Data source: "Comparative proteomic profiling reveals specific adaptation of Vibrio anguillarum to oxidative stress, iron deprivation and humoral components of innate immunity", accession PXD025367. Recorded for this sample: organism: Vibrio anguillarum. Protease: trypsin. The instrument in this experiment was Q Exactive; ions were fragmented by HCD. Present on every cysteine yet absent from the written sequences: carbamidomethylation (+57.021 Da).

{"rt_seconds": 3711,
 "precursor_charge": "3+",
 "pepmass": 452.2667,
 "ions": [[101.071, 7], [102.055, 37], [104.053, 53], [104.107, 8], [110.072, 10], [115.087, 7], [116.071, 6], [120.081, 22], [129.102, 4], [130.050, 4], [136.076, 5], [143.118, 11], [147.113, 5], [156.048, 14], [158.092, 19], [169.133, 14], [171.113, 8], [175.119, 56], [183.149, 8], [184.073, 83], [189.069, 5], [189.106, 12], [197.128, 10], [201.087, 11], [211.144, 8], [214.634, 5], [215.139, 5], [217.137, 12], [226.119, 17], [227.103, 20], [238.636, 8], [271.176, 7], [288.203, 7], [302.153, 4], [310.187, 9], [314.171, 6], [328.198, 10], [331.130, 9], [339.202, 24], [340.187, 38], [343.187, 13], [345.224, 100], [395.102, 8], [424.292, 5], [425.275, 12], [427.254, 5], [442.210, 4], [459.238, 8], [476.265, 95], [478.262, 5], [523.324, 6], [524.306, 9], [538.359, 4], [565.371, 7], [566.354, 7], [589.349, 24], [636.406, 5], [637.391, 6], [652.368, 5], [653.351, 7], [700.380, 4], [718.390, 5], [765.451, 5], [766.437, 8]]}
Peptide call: IPQLIAEIMGLR with an M+1 precursor
How sure: 0.50
Alternatives: IPQ(+0.98)LIAEIMGLR (confidence 0.35)
A deamidated peptide is hard to tell from a heavier isotope of the unmodified one.
Observed mass: 1353.778 Da (M+1 peak)
Annotation (best match): 101.07 [imm(Q)] | 102.06 [imm(E)] | 104.05 [imm(M)] | 143.12 [internal-GL-28] | 158.09 [y1-17] | 171.11 [internal-GL] | 175.12 [y1] | 183.15 [a2] | 189.07 [internal-MG] | 201.09 [internal-AE] | 211.14 [b2] | 226.12 [internal-PQ] | 238.64 [y4^2+] | 271.18 [y2-17] | 288.20 [y2] | 302.15 [internal-IMG] | 314.17 [internal-IAE] | 328.20 [y3-17] | 339.20 [b3] | 345.22 [y3] | 427.25 [internal-LIAE] | 459.24 [y4-17] | 476.27 [y4] | 523.32 [internal-PQLIA] | 565.37 [b5] | 589.35 [y5] | 636.41 [b6] | 652.37 [internal-PQLIAE] | 700.38 [y6-18] | 718.39 [y6] | 765.45 [b7]